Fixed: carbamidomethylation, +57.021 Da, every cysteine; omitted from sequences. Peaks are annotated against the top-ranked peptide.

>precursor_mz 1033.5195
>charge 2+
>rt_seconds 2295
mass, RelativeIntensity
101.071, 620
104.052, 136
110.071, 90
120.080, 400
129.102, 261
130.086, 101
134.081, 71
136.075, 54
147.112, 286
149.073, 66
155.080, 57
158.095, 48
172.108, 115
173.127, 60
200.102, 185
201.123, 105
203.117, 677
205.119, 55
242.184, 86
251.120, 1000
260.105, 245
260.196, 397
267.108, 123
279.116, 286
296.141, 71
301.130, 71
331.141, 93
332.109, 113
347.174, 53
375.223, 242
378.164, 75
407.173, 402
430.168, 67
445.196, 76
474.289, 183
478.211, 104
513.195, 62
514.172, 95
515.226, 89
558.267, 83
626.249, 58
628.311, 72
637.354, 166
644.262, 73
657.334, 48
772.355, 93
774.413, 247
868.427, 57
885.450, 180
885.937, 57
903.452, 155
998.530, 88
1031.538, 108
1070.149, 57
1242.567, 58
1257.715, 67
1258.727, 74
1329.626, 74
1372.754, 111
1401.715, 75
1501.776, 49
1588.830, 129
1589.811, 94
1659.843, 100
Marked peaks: 101.071 (immonium Q), 104.052 (immonium M), 110.071 (immonium H), 120.080 (immonium F), 129.102 (y(1)-H2O), 130.086 (y(1)-NH3), 136.075 (immonium Y), 147.112 (y(1)), 172.108 (internal QA-CO), 200.102 (internal QA), 242.184 (y(2)-H2O), 251.120 (a(2)), 260.105 (internal MQ), 260.196 (y(2)), 267.108 (internal EH), 279.116 (b(2)), 301.130 (internal HY), 331.141 (internal MQA), 332.109 (internal SED), 375.223 (y(3)), 378.164 (internal YVD), 407.173 (b(3)), 430.168 (internal EHY), 474.289 (y(4)), 478.211 (b(4)), 515.226 (internal HYVD), 558.267 (internal KEHY), 637.354 (y(5)), 774.413 (y(6)), 885.450 (y(7)-H2O), 885.937 (y(15)-NH3²⁺), 903.452 (y(7)), 1031.538 (y(8)), 1257.715 (y(10)), 1258.727 (y(10)+i), 1372.754 (y(11)), 1501.776 (y(12)), 1588.830 (y(13)), 1659.843 (y(14))
Top candidate: FMQASEDLLKEHYVDLK (prob. 0.99)
Chemical formula: C93H144N22O29S; Error: +2.6 ppm; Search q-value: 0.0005; Stretches of unproven order: F1-M2

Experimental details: The sample is from Homo sapiens. Protein digestion was performed with trypsin. Instrument: LTQ Orbitrap Velos (fragmentation by HCD).